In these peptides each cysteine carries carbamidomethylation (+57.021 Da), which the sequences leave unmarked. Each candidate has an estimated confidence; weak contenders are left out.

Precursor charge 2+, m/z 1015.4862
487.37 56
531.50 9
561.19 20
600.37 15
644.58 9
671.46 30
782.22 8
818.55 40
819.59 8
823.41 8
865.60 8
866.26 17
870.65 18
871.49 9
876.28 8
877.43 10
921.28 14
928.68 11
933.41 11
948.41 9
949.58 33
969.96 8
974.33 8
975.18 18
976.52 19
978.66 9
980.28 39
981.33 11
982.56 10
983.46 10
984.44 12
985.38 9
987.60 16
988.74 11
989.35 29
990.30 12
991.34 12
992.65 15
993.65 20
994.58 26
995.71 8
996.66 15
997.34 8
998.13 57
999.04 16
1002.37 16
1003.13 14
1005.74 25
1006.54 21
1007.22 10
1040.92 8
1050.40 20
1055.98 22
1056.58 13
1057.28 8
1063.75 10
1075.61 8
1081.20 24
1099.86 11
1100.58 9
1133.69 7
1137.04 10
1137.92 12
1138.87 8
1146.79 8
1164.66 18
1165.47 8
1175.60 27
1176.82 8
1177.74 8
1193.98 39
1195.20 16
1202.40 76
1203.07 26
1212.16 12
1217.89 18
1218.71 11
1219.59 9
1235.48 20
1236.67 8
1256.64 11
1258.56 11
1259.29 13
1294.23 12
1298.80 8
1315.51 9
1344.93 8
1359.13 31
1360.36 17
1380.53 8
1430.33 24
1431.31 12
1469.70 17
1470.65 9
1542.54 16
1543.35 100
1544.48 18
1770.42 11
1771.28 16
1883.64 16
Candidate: [Acetyl]-M[Oxidation]EELSM[Oxidation]ANTMFALNLLK (secure, 99%)
Elemental formula: C87H144N20O29S3 | Monoisotopic mass: 2028.9570 Da | Error: +0.4 ppm | Matched intensity: 36% | Bond coverage: 10 of 16 | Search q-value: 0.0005 | Taxon: Mus musculus | Precursor neutral mass: 2028.958 Da | Stretches of unproven order: M1-L4, S5-M6, N14-L16
What each peak is:
1543.35 b13
487.37 y4
818.55 y7
980.28 b8
949.58 y8
1359.13 b11
671.46 y6
1081.20 b9
1430.33 b12
1050.40 y9
1235.48 y11
561.19 b4
1544.48 b13 M+1
1164.66 y10
866.26 b7
1469.70 y13
1883.64 b16
600.37 y5
1431.31 b12 M+1
1212.16 b10
981.33 b8 M+1
1470.65 y13 M+1
819.59 y7 M+1
1236.67 y11 M+1
1165.47 y10 M+1

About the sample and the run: The sample was obtained from Mus musculus. Experimental condition: run type: fraction series; material: bone marrow-derived macrophage conditioned medium; medium: serum-free medium; time: 24 hours culture; extract: SDS-PAGE gel slices, in-gel trypsin digest. The digesting enzyme was trypsin. The data come from LTQ Orbitrap. The fragment scans are low resolution (about ±0.5 m/z).